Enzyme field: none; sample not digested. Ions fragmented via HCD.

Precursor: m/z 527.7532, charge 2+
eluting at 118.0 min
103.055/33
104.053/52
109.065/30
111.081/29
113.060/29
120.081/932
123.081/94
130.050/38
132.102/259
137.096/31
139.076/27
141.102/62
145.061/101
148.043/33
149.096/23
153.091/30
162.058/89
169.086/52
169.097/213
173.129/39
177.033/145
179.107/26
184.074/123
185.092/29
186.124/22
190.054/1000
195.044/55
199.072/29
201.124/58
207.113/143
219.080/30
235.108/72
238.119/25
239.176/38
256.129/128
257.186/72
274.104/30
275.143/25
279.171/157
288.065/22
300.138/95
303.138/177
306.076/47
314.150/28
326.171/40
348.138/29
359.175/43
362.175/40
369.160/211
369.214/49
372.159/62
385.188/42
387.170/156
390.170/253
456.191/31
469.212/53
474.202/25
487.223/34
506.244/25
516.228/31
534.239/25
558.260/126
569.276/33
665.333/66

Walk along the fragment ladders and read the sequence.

Precursor m/z 527.7532, charge 2+, neutral mass 1053.492 Da.

For the y series, read from the C-terminus and start from water plus a proton (19.018):
y1 132.102: +113.084 = L/I
y2 279.171: +147.069 = F
y 665.333: +386.162 = a gap of unknown composition
Interval from the last y ion to the full peptide (MH+): 389.17 = a gap of unknown composition

b ions: N-terminus first, starting mass one proton (1.007):
b1 190.054: +189.047 = M(+15.99) with the terminal +42.01
b2 303.138: +113.084 = L/I
b3 390.170: +87.032 = S
b4 487.223: +97.053 = P
b5 558.260: +71.037 = A

Given the precursor mass, the b ion at 558.260 and the y ion at 279.171 break bonds that are 218.08 apart: a gap, perhaps A + M(+15.99), or M + S

What the steps support is [Acetyl]-M[Oxidation]LSPA{218.08}FL; they leave the rest open. Each L may be isoleucine.

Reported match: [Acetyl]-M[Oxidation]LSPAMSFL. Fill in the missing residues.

The gap of 218.08 is MS, calculated 218.073.
Total: 1053.487 Da calculated, 1053.492 Da from the precursor.

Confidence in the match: 0.99
Ions assigned:
132.10	y1
279.17	y2
665.33	y6
190.05	b1
303.14	b2
390.17	b3
487.22	b4
558.26	b5
326.17	b3-CH4SO
372.16	b3-H2O
469.21	b4-H2O
162.06	a1
275.14	a2
362.18	a3
141.10	int. PA-CO
169.10	int. PA
173.13	int. LS-CO
185.09	int. SP
201.12	int. LS
207.11	int. SF-CO
219.08	int. MS
235.11	int. SF
238.12	int. SPA-H2O
256.13	int. SPA
300.14	int. PAM
369.21	int. LSPA
387.17	int. SPAM
534.24	int. PAMSF
104.05	immonium M
120.08	immonium F